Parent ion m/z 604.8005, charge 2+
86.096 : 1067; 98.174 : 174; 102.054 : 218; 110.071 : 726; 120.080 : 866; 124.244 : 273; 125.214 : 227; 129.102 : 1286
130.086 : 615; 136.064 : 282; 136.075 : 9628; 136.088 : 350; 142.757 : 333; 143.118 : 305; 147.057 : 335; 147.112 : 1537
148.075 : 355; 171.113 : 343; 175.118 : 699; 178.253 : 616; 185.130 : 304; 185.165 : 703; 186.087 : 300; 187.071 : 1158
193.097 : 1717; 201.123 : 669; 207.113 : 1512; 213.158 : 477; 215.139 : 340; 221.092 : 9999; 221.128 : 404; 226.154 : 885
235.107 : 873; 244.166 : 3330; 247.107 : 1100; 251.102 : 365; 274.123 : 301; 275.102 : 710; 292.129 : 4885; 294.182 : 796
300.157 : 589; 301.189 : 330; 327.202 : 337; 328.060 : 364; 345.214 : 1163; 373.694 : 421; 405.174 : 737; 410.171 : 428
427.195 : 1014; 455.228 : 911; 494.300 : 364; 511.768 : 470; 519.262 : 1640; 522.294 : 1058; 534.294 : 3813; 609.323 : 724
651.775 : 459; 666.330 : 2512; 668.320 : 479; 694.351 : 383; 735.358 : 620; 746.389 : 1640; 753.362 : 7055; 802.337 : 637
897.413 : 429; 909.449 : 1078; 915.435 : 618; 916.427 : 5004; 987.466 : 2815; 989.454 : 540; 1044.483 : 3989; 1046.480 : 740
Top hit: GELYHDSIFK
Posterior probability: 0.99
Modified residues: none
Monoisotopic mass: 1207.5873 Da
Precursor error: -0.7 ppm
Explained intensity: 32%
Bonds covered: 8 of 9
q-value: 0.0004
Measured neutral mass: 1207.586 Da
Annotation: y1 = 147.112 | y2 = 294.182 | y4 = 494.300 | y5 = 609.323 | y6 = 746.389 | y6²⁺ = 373.694 | y7 = 909.449 | y7²⁺ = 455.228 | y8²⁺ = 511.768 | b2 = 187.071 | b3 = 300.157 | b7 = 802.337 | b8 = 915.435 | y1-H2O = 129.102 | y1-NH3 = 130.086 | b8-H2O = 897.413 | b9-H2O = 1044.483 | imm(L/I) = 86.096 | imm(E) = 102.054 | imm(H) = 110.071 | imm(F) = 120.080 | imm(Y) = 136.075

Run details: Recorded for this sample: organism: Saccharomyces cerevisiae. Peptides were generated by digestion with trypsin. Note that fragmentation was by HCD.